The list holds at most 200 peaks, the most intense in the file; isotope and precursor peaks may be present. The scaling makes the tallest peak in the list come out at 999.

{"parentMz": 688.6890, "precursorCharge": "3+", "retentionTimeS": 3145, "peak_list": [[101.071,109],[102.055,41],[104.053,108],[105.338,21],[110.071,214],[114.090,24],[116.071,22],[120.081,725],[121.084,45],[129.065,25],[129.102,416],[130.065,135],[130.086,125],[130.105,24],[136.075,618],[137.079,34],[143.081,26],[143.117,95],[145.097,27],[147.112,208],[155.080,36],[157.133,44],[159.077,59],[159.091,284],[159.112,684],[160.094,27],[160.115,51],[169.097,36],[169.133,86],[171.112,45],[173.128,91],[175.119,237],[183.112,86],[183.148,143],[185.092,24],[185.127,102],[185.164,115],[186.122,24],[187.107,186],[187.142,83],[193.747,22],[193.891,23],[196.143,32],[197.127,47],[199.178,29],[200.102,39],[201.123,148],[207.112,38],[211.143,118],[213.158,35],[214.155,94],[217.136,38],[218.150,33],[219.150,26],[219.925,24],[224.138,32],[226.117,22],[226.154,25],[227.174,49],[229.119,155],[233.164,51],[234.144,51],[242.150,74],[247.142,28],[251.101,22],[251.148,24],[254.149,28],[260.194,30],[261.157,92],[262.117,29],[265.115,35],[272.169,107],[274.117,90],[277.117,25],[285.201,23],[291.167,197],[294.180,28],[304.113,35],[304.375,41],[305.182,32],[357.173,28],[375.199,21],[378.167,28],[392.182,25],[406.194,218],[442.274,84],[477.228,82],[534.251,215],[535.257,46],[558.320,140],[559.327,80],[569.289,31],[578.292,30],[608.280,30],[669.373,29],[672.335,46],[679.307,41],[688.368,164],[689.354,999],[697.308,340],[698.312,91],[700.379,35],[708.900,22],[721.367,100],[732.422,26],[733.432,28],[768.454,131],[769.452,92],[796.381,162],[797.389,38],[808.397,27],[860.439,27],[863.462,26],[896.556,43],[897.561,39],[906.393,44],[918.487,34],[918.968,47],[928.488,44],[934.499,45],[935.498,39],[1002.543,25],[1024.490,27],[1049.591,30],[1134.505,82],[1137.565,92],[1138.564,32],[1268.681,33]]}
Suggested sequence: LPMLEHLSFSLVYGAN[Deamidated]GSK
P(correct): 99%
Mods: deamidation on N16; Molecular formula: C94H146N22O28S; Calculated mass: 2063.0398 Da; Precursor error: +2.6 ppm; Intensity explained: 46%; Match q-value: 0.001; Observed mass: 2063.045 Da; Order taken from the database: L1-P2, M3-H6, L7-S10
Fragment ions: 120.08 [immonium F]; 136.08 [immonium Y]; 129.10 [y1-H2O]; 697.31 [y7]; 406.19 [y4]; 534.25 [y6]; 110.07 [immonium H]; 147.11 [y1]; 291.17 [y3]; 796.38 [y8]; 201.12 [internal-LS]; 183.15 [a2]; 130.09 [y1-NH3]; 211.14 [b2]; 185.16 [internal-LV-CO]; 101.07 [internal-GA-CO]; 104.05 [immonium M]; 721.37 [b6]; 1137.57 [b10-H2O]; 173.13 [internal-LS-CO]; 698.31 [y7 M+1]; 183.11 [internal-LS-H2O]; 477.23 [y5]; 234.14 [y2]; 672.34 [y13 2+]; 535.26 [y6 M+1]; 121.08 [immonium F M+1]; 102.06 [immonium E]; 679.31 [y7-H2O]; 797.39 [y8 M+1]; 213.16 [internal-LV]; 137.08 [immonium Y M+1]; 1268.68 [b11]; 1138.56 [b10-H2O M+1]; 569.29 [b10-H2O 2+]; 608.28 [internal-PMLEH]; 578.29 [b10 2+]; 129.07 [internal-GA]; 130.11 [y1-H2O M+1]; 251.15 [internal-HL]

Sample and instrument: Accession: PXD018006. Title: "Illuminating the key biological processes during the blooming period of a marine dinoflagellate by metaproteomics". Sample from Prorocentrum donghaiense. Sample details: material: cells (field phytoplankton); setting: coastal sea, dinoflagellate bloom area; extract: tryptic peptides, high-pH reversed-phase fraction. The protease here was trypsin. Mass spectrometer Q Exactive HF, fragmentation HCD.